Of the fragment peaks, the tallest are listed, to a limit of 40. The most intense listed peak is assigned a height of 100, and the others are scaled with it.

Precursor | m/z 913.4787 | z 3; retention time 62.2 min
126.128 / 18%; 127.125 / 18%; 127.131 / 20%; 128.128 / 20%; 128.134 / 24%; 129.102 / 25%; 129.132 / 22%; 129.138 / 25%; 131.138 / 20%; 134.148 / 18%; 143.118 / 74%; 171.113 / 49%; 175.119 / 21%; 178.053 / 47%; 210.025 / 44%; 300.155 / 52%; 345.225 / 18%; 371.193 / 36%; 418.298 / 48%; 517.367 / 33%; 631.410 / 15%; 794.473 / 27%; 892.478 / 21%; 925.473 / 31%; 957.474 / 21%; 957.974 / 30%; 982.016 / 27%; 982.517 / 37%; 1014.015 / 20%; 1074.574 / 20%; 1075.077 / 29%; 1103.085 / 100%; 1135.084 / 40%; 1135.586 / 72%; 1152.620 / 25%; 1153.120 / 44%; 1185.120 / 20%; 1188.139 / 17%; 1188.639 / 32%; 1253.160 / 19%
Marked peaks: 175.119 y1, 345.225 y3, 957.474 y17²⁺, 1014.015 y18²⁺, 1135.084 y21²⁺, 171.113 b2, 300.155 b3, 371.193 b4, 925.473 y17-CH4SO²⁺, 982.016 y18-CH4SO²⁺, 1103.085 y21-CH4SO²⁺, 143.118 a2, 957.974 y17²⁺ iso1, 982.517 y18-CH4SO²⁺ iso1, 1135.586 y21²⁺ iso1
Potential peptides:
1) GIEAVGGKLSVTATRENM[Oxidation]AYTVEGIR - probable, 90%
Mods: oxidation on M18; Mass error: +2.7 ppm; Intensity explained: 49%; Backbone bonds with an ion: 8 of 25; Source protein: Cytochrome b-c1 complex subunit 2, mitochondrial (Uqcrc2, Q9DB77); Protein positions: 102-127; Organism: Mus musculus; Order not fixed by the main ion series: G1-I2, G6-K8, S10-E23, G24-I25

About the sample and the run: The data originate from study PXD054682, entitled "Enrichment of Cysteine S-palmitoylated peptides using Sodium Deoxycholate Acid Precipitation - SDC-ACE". The study covers Acyrthosiphon pisum and Mus musculus. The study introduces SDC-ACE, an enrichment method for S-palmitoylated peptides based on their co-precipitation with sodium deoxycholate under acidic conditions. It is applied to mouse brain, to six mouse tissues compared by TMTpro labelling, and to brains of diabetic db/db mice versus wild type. Recorded for this sample: material: tissue membrane protein fraction (pooled TMT mix of six tissues); tmt channels: kidney, heart, brain, liver, brown adipose tissue, white adipose tissue (2 replicates each), tissue mixture; extract: SDC-ACE enriched de-palmitoylated peptides; method: TMTpro labelling, high pH RP fractionation, Orbitrap Exploris 480, HCD; fraction: high pH fraction 01. The enzyme used for digestion was trypsin. Fragmentation mode: HCD.